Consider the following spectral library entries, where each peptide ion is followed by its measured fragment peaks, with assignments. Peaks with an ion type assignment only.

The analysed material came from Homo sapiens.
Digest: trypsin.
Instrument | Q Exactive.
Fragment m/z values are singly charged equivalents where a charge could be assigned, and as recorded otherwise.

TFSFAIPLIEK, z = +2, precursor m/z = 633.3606
(221.128 100%) = a2
(599.375 84%) = y5
(1017.593 66%) = y9
(783.492 29%) = y7
(249.123 24%) = b2
(930.561 20%) = y8
(712.458 20%) = y6
(235.106 10%) = internal-FS
(207.112 9%) = internal-FS-CO
(389.239 9%) = y3
(306.144 9%) = internal-SFA
(211.143 9%) = internal-IP
(453.270 8%) = internal-PLIE
(318.144 8%) = b3-H2O
(324.227 8%) = internal-IPL
(258.144 7%) = y2-H2O
(183.148 7%) = internal-IP-CO
(336.155 7%) = b3
(147.112 3%) = y1
(536.253 3%) = b5-H2O
(288.133 2%) = internal-SFA-H2O
(419.227 2%) = internal-SFAI
(276.154 2%) = y2
(453.211 2%) = internal-FSFA
(395.263 2%) = internal-AIPL
(219.111 1%) = internal-FA
Conf.: 99%